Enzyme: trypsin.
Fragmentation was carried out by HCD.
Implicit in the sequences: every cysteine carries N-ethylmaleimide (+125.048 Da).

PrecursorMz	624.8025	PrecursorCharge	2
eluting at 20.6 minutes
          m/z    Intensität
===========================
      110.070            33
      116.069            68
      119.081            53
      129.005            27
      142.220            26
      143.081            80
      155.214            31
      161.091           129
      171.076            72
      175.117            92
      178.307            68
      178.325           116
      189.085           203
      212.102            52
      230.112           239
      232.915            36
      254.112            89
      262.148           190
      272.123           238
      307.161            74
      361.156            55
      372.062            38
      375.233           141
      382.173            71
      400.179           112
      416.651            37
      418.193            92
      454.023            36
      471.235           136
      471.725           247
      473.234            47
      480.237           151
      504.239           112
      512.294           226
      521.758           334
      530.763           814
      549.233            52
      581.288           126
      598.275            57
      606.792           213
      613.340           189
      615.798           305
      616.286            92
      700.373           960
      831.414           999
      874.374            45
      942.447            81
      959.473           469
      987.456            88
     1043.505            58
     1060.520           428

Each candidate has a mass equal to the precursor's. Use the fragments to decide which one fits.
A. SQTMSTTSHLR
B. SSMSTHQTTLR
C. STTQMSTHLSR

C, namely STTQMSTHLSR. Totals of matched b and y ions: 4 for A, 2 for B and 17 for C.

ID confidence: confident
Interpreted peaks: y7 = 831.414, y6 = 700.373, y9 2+ = 530.763, y8 = 959.473, y9 = 1060.520, y9-H2O 2+ = 521.758, precursor-H2O 2+ = 615.798, y8-NH3 2+ = 471.725, internal TQ = 230.112, b3-H2O = 272.123, y4 = 512.294, b2 = 189.085, y2 = 262.148, y5 = 613.340, y8 2+ = 480.237, y3 = 375.233, y8-H2O 2+ = 471.235, a2 = 161.091, y10 2+ = 581.288, b4-H2O = 400.179, y1 = 175.117, b4 = 418.193, precursor-NH3 2+ = 616.286, b9 = 987.456, y8-NH3 = 942.447, b2-H2O = 171.076, internal TQM = 361.156, internal TQ-H2O = 212.102, b5 = 549.233, b8 = 874.374, imm. H = 110.070